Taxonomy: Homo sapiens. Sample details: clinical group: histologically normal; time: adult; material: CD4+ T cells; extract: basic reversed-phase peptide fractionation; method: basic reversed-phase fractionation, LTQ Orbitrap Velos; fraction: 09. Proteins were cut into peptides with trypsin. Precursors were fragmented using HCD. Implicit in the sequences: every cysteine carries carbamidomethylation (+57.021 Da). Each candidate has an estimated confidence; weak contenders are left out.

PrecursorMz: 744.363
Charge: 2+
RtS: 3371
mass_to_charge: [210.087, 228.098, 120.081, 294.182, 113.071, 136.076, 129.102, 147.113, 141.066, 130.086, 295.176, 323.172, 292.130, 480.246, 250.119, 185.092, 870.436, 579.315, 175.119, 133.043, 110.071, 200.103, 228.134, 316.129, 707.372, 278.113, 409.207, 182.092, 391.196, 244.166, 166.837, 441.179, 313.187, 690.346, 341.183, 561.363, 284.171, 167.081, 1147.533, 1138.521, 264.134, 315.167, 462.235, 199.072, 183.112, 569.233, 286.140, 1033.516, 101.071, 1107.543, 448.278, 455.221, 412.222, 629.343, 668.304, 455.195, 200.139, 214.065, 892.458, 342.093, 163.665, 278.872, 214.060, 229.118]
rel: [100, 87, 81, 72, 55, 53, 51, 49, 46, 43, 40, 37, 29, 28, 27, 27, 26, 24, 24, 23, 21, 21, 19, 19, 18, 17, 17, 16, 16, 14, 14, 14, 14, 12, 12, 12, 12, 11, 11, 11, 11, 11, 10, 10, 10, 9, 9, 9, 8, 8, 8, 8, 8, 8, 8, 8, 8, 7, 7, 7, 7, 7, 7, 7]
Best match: (carb)-PSINYYQVADFK
Confidence: 0.99
Modifications: carbamylation on the N-terminus; Theoretical neutral mass: 1486.7092 Da; Cleavages seen: 11 of 11; Protein's organism: Homo sapiens
Fragment ions: 147.11 [y1], 294.18 [y2], 409.21 [y3], 480.25 [y4], 579.32 [y5], 707.37 [y6], 870.44 [y7], 1147.53 [y9], 141.07 [b1], 228.10 [b2], 341.18 [b3], 455.22 [b4], 129.10 [y1-H2O], 130.09 [y1-NH3], 391.20 [y3-H2O], 462.24 [y4-H2O], 690.35 [y6-NH3], 210.09 [b2-H2O], 323.17 [b3-H2O], 113.07 [a1], 200.10 [a2], 313.19 [a3], 200.14 [int. IN-CO], 228.13 [int. IN], 250.12 [int. NY-CO], 264.13 [int. YQ-CO], 278.11 [int. NY], 286.14 [int. VAD], 292.13 [int. YQ], 315.17 [int. SIN], 441.18 [int. NYY], 455.20 [int. YYQ], 569.23 [int. NYYQ], 101.07 [immonium Q], 120.08 [immonium F], 136.08 [immonium Y]